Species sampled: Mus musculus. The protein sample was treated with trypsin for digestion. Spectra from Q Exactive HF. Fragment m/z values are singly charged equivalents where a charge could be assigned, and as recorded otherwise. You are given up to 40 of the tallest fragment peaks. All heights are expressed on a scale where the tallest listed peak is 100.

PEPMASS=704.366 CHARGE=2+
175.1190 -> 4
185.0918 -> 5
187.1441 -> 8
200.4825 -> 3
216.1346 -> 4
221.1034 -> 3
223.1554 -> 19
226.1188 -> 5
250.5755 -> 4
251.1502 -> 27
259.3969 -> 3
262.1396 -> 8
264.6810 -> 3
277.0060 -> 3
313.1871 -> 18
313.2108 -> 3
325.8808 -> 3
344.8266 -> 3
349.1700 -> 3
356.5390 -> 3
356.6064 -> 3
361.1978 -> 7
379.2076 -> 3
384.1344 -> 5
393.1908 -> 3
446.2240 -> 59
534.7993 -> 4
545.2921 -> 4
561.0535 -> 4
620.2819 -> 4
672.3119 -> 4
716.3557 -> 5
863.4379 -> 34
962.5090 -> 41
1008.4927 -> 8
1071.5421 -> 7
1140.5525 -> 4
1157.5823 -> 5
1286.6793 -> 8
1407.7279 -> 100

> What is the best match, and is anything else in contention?
HLQAQGVEVPSKD [99%]

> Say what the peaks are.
{"int PS": 185.0918, "int SK": 216.1346, "a2": 223.1554, "b2": 251.1502, "y2": 262.1396, "int LQA": 313.1871, "y3": 349.1700, "b3-H2O": 361.1978, "b3": 379.2076, "y4": 446.2240, "y5": 545.2921, "b8": 863.4379, "b9": 962.5090, "y11-NH3": 1140.5525, "y11": 1157.5823, "precursor": 1407.7279}

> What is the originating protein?
Eukaryotic translation initiation factor 5B (Eif5b, Q05D44), residues 424 to 436.

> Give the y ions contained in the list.
y2, y3, y4, y5 and y11.

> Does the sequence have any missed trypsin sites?
1; cleavage was missed after K12.

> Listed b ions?
b2, b3, b8 and b9.